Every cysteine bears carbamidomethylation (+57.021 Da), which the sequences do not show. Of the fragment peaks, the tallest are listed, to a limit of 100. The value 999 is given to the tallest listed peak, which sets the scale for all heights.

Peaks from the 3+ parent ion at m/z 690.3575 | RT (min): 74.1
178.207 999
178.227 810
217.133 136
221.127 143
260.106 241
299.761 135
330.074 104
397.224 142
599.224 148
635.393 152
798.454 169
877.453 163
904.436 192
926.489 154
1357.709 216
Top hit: FPAPGK(gg)PGNYQYTVFLR 90%
Elemental formula: C98H141N25O25
Calculated monoisotopic mass: 2068.0530 Da
Bonds covered: 4 of 16
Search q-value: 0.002
Neutral mass: 2068.051 Da
Order not shown by the fragments: F1-A3, P4-K6, P7-Q11, T13-R17
Matched peaks: 1357.709 [y11]; 798.454 [y6]; 877.453 [y14++]; 635.393 [y5]; 217.133 [a2]

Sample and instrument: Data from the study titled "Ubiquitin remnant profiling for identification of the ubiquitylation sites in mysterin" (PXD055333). The sample was obtained from Homo sapiens. Conditions of this sample: strain: HEK293T; material: cells; genotype: mysterin wild type overexpression; extract: K-ε-GG ubiquitin remnant peptide enrichment. enzyme=trypsin. Mass spectrometer Orbitrap Fusion Lumos, fragmentation HCD.